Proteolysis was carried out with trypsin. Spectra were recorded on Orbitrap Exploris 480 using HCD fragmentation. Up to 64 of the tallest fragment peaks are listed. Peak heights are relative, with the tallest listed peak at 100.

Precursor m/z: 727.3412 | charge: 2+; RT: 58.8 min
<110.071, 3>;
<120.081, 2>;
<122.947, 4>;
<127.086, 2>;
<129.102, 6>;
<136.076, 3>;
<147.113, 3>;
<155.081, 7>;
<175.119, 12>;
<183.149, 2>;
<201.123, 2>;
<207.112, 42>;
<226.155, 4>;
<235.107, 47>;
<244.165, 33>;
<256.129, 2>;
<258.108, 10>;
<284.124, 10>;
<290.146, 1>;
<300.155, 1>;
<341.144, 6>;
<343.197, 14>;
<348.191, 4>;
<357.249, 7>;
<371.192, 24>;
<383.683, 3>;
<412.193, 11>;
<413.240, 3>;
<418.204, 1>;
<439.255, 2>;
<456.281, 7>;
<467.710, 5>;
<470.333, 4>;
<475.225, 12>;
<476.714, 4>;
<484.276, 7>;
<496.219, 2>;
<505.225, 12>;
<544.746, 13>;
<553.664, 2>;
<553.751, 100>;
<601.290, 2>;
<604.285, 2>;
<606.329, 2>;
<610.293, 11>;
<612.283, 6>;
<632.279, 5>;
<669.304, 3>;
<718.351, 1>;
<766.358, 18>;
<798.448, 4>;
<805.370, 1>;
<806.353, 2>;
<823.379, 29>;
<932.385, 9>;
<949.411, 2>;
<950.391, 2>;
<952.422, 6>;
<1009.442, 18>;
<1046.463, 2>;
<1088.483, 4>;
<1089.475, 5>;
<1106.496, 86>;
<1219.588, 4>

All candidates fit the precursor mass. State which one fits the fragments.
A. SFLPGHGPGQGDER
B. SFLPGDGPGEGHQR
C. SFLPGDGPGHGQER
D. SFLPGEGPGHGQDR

D, namely SFLPGEGPGHGQDR.

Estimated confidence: almost certain
Peak identities: y11^2 = 553.75 | y11 = 1106.50 | b2 = 235.11 | a2 = 207.11 | y8 = 823.38 | y10 = 1009.44 | y7 = 766.36 | y11-H2O^2 = 544.75 | y10^2 = 505.23 | y4 = 475.23 | y1 = 175.12 | y12^2 = 610.29 | y8^2 = 412.19 | internal-PGE = 284.12 | internal-PG = 155.08 | y9 = 952.42 | y5 = 612.28 | internal-PGEG = 341.14 | y11-NH3 = 1089.48 | y9-H2O^2 = 467.71 | y11-H2O = 1088.48 | y9^2 = 476.71 | y12 = 1219.59 | b3 = 348.19 | y6 = 669.30 | y7^2 = 383.68 | H immonium = 110.07 | F immonium = 120.08 | y12-H2O^2 = 601.29 | y8-NH3 = 806.35 | internal-PG-CO = 127.09 | y10-H2O^2 = 496.22 | y2 = 290.15 | y3 = 418.20 | y8-H2O = 805.37